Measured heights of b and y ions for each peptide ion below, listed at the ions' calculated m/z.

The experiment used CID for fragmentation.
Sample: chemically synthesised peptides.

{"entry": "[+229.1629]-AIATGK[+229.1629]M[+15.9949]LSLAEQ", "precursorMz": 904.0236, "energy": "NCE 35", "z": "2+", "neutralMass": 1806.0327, "productMz": [301.207,414.291,460.240,485.328,500.831,547.272,574.349,586.376,611.339,630.891,643.398,660.356,661.863,674.407,697.382,730.949,753.924,766.468,807.392,830.989,1000.656,1147.691,1164.650,1221.671,1260.775,1322.719,1347.807,1393.756,1460.891,1506.840], "h": [27,15,10,12,13,8,27,23,6,37,13,12,4,88,8,44,10,62,13,100,8,2,2,6,4,8,4,8,2,2], "ion": ["b1","b2","y4","b3","b6^2+","y5","b7^2+","b4","y9^2+","b8^2+","b5","y6","y10^2+","b9^2+","y11^2+","b10^2+","y12^2+","b11^2+","y7","b12^2+","b6","b7","y8","y9","b8","y10","b9","y11","b10","y12"]}

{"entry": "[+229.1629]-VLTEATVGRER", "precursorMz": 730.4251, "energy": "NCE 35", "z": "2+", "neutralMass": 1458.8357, "productMz": [304.162,329.239,442.323,460.263,517.284,543.370,566.309,578.848,616.353,643.369,672.413,717.400,743.450,788.437,844.498,917.480,943.566,1000.588,1018.528,1131.612,1156.689,1285.731], "h": [5,25,20,5,5,14,7,25,7,100,48,5,11,25,14,5,7,9,11,16,11,48], "ion": ["y2","b1","b2","y3","y4","b3","y10^2+","b9^2+","y5","b10^2+","b4","y6","b5","y7","b6","y8","b7","b8","y9","y10","b9","b10"]}

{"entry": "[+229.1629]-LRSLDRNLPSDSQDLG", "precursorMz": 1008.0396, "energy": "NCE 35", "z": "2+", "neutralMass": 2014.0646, "productMz": [343.254,499.355,586.387,599.367,691.409,699.471,715.350,721.300,748.923,758.866,792.439,814.498,818.353,836.916,856.468,913.982,931.437,970.600,1197.727,1201.581,1516.724], "h": [1,2,1,2,4,5,2,5,100,2,3,36,6,6,9,79,3,16,2,22,1], "ion": ["b1","b2","b3","b8^2+","b10^2+","b4","y13^2+","y7","b11^2+","y14^2+","b12^2+","b5","y8","y15^2+","b13^2+","b14^2+","y9","b6","b8","y11","y14"]}

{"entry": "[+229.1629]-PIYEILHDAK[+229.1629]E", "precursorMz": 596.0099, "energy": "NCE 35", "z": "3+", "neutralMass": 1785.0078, "productMz": [253.163,414.724,440.307,471.266,505.318,527.808,548.324,576.355,603.370,605.837,641.356,673.861,691.382,730.403,732.413,828.441,845.497,941.525,958.581], "h": [8,36,8,12,24,16,44,64,8,20,24,16,100,8,52,40,52,8,60], "ion": ["y2^2+","y5^2+","b2","y6^2+","y2","y7^2+","b7^2+","y3","b3","b8^2+","b9^2+","y9^2+","y4","y10^2+","b4","y5","b5","y6","b6"]}

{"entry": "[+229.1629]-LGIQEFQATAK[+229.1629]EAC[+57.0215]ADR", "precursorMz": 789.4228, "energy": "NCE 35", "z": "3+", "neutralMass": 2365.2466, "productMz": [343.254,361.183,400.276,513.360,521.214,539.779,575.298,592.251,625.822,641.418,661.340,721.293,725.370,770.461,798.904,823.488,863.425,888.009,917.529,923.527,927.454,983.996,1003.543,1012.507,1039.061,1045.588,1078.551,1096.575,1116.625,1149.588,1217.673,1250.636,1288.710,1321.673,1449.732], "h": [9,2,7,10,4,3,5,16,5,10,8,5,4,24,12,14,7,24,7,12,13,6,11,41,6,7,4,100,4,3,1,2,2,3,1], "ion": ["b1","y3","b2","b3","y4","y7^2+","y8^2+","y5","y9^2+","b4","y10^2+","y6","y11^2+","b5","y12^2+","b11^2+","y13^2+","b12^2+","b6","b13^2+","y14^2+","y15^2+","b14^2+","y16^2+","b15^2+","b7","y7","b16^2+","b8","y8","b9","y9","b10","y10","y11"]}

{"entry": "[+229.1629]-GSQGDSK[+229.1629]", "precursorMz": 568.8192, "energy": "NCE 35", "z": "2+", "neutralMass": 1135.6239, "productMz": [287.192,374.224,376.276,463.308,502.282,559.304,578.335,635.356,674.331,761.363,763.415,850.447], "h": [3,8,6,100,9,53,3,9,98,3,4,5], "ion": ["b1","b2","y1","y2","b3","b4","y3","y4","b5","b6","y5","y6"]}

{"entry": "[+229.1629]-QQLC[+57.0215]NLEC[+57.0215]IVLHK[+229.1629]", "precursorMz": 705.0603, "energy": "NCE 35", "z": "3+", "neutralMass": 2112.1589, "productMz": [257.171,313.713,358.229,363.247,376.276,419.789,486.287,499.805,513.335,564.326,599.371,620.868,626.419,677.889,725.487,757.905,759.402,814.447,838.571,869.453,873.445,878.476,986.529,998.602,1115.572,1127.644,1275.602,1388.686,1487.755,1600.839], "h": [10,9,4,7,57,5,8,15,100,5,15,8,51,14,30,2,16,6,12,29,14,11,12,7,19,3,14,4,5,5], "ion": ["y2^2+","y3^2+","b1","y4^2+","y1","y5^2+","b2","y6^2+","y2","y7^2+","b3","y8^2+","y3","y9^2+","y4","y10^2+","b4","y11^2+","y5","b12^2+","b5","y12^2+","b6","y6","b7","y7","b8","b9","b10","b11"]}

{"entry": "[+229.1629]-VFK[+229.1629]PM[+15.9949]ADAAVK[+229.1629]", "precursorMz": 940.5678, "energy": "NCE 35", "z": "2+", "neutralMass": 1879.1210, "productMz": [376.276,617.418,776.452,833.565,1047.571,1263.717], "h": [40,100,20,100,60,60], "ion": ["y1","y4","y10^2+","b3","y8","b7"]}

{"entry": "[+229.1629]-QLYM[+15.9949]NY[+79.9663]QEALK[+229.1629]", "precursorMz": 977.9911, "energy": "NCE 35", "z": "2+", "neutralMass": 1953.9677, "productMz": [358.229,376.276,471.313,489.360,530.768,560.397,587.789,634.376,661.307,689.440,742.838,781.412,799.380,817.498,895.455,1060.528,1138.484,1174.571,1266.543,1321.606,1395.585,1466.622,1484.669,1579.707,1597.753], "h": [59,77,80,40,3,59,1,100,2,20,2,24,11,19,17,19,11,48,8,31,28,29,36,52,32], "ion": ["b1","y1","b2","y2","y6^2+","y3","y7^2+","b3","y8^2+","y4","y9^2+","b4","y10^2+","y5","b5","y6","b6","y7","b7","y8","b8","b9","y9","b10","y10"]}

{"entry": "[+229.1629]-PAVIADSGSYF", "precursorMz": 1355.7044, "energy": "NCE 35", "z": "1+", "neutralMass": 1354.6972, "productMz": [398.260,497.328,610.413,681.450,796.477,883.509,940.530,1027.562,1029.489,1190.625], "h": [18,53,51,35,100,20,18,27,4,9], "ion": ["b2","b3","b4","b5","b6","b7","b8","b9","y10","b10"]}

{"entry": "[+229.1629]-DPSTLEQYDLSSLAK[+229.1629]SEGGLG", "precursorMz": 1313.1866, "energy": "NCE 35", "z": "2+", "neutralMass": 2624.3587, "productMz": [442.250,529.282,574.330,630.330,743.414,813.433,872.456,876.499,877.462,941.983,947.536,1000.515,1049.049,1054.070,1060.620,1097.586,1141.092,1147.652,1162.107,1163.578,1190.618,1219.129,1234.684,1275.671,1278.605,1347.768,1391.689,1462.795,1478.721,1565.753,1625.858,1678.837,1749.874,1753.917,1882.960,1996.044], "h": [1,4,1,9,21,1,36,27,8,2,36,29,3,60,17,21,7,35,70,23,16,53,46,42,100,88,18,30,14,7,21,7,12,18,15,6], "ion": ["b2","b3","y10^2+","b4","b5","y14^2+","b6","y7","y15^2+","y16^2+","y8","b7","y18^2+","b15^2+","y9","b16^2+","y20^2+","y10","b17^2+","b8","b18^2+","b19^2+","y11","b20^2+","b9","y12","b10","y13","b11","b12","y14","b13","b14","y15","y16","y17"]}

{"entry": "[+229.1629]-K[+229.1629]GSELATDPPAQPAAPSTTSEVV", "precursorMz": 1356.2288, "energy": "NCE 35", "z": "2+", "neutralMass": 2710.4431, "productMz": [587.428,819.409,827.464,860.524,890.447,947.028,973.608,1039.070,1044.645,1058.536,1145.693,1248.155,1260.720,1297.689,1451.738,1525.863,1653.921,1822.011,1893.048], "h": [1,6,1,2,2,2,2,1,3,11,3,2,100,1,60,2,13,2,7], "ion": ["b1","y8","b12^2+","b4","y9","b15^2+","b5","b17^2+","b6","y11","b7","b21^2+","b8","b22^2+","y15","b11","b12","b14","b15"]}